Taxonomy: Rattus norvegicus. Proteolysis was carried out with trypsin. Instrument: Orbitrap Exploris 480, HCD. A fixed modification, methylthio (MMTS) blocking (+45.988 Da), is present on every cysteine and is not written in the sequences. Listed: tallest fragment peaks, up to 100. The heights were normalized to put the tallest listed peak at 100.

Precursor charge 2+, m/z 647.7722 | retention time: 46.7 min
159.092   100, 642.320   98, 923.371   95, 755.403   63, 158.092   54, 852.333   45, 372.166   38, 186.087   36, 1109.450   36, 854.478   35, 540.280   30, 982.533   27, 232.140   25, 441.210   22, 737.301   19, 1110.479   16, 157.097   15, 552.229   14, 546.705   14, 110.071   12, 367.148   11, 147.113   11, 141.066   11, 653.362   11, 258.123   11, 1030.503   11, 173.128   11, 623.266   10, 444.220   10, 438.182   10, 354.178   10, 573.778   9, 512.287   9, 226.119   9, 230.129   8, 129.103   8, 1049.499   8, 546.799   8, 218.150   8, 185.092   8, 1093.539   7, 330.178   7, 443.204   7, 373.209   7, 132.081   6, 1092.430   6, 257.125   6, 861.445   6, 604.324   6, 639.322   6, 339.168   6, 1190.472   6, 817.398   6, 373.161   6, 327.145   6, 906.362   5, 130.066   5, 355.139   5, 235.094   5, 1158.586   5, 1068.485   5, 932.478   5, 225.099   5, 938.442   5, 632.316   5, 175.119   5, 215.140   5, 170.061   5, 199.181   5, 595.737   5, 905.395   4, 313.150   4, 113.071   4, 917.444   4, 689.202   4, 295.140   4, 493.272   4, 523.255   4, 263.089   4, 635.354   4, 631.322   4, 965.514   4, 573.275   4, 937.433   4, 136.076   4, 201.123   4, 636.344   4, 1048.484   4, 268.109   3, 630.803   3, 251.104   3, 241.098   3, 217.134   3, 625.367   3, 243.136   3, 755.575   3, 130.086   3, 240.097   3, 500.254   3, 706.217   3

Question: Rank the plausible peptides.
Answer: NAWADNANACAK
Confidence: near certain, 99%

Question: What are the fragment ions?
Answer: 159.092 = imm(W), 923.371 = y9, 158.092 = a2, 852.333 = y8, 372.166 = b3, 186.087 = b2, 1109.450 = y10, 737.301 = y7, 552.229 = y5, 367.148 = y3, 147.113 = y1, 258.123 = int AW, 623.266 = y6, 438.182 = y4, 230.129 = int AW-CO, 129.103 = y1-H2O, 218.150 = y2, 443.204 = b4, 1092.430 = y10-NH3, 257.125 = int ANA, 355.139 = b3-NH3, 201.123 = y2-NH3, 130.086 = y1-NH3
Looks chimeric with: SPQQVLPTPDGR, 2+, precursor 647.85. Ions: 175.119 = y1, 185.092 = b2, 232.140 = y2, 313.150 = b3, 441.210 = b4, 444.220 = y4, 540.280 = b5, 642.320 = y6, 653.362 = b6, 755.403 = y7, 854.478 = y8, 982.533 = y9